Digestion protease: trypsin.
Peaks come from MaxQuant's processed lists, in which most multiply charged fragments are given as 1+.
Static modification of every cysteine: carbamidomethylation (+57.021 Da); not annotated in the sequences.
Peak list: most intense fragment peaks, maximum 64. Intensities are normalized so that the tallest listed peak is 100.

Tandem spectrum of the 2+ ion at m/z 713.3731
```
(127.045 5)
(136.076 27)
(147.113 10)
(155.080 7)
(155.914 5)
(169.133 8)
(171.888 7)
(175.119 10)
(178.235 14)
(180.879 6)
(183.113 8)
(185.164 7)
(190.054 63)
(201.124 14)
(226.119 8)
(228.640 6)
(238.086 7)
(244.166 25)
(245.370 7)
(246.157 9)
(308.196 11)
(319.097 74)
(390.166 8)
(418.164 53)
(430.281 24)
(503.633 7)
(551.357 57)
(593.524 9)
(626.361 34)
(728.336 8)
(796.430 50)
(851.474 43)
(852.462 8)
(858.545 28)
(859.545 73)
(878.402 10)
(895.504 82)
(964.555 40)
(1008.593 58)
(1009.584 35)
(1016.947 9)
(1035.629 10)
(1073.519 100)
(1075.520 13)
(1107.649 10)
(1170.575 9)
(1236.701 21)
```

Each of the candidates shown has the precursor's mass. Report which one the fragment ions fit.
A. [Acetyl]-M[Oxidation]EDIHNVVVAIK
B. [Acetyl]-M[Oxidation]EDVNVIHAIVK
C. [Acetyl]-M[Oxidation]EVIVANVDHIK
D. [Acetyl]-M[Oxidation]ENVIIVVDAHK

[Acetyl]-M[Oxidation]EVIVANVDHIK, labeled C.

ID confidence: very high, 99%
Labelled peaks:
147.11,y1
190.05,b1
319.10,b2
390.17,a3
418.16,b3
796.43,y7
895.50,y8
1008.59,y9
1107.65,y10
1236.70,y11